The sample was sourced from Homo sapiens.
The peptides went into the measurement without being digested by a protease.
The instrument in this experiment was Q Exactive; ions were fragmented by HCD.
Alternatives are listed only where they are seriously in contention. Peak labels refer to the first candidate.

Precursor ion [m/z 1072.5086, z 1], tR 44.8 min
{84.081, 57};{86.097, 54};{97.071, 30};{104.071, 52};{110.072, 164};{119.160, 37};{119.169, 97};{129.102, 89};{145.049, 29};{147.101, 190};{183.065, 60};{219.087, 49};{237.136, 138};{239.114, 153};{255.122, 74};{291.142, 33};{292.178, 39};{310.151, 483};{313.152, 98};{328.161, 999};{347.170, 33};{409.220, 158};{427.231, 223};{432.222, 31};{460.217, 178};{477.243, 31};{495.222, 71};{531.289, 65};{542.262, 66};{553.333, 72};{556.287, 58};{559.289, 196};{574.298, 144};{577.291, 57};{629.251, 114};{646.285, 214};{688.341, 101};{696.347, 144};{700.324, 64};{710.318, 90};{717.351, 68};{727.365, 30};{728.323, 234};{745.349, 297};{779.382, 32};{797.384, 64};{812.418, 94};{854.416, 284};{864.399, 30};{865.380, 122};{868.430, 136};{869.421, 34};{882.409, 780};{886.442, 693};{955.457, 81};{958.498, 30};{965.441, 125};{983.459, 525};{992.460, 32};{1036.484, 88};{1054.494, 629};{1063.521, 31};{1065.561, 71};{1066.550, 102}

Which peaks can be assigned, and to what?
y3+ +HTA (328.161), y4+ +V (427.231), y5+ +F (574.298), y6+ +N (688.341), y8+ +PT (886.442), b6+ (646.285), b7+ +V (745.349), b8+ +H (882.409), b9+ +T (983.459), y3-H2O+ (310.151), y4-H2O+ (409.220), y5-H2O+ (556.287), y8-H2O+ (868.430), y8-NH3+ (869.421), b6-NH3+ (629.251), b7-NH3+ (728.323), b8-H2O+ (864.399), b8-NH3+ (865.380), b9-H2O+ (965.441), a8+ (854.416), a9+ (955.457), precursor-H2O+ (1054.494), internal-VH (237.136), internal-HT (239.114), internal-PTN (313.152), internal-PTNF (460.217), internal-PTNFV (559.289), internal-PTNFVH (696.347), immonium H (110.072)

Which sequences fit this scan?
GEPTNFVHTA
Estimated confidence: 99%

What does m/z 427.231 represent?
Ion y4+ is the peak at m/z 427.231: the last 4 residues (VHTA), charge 1+.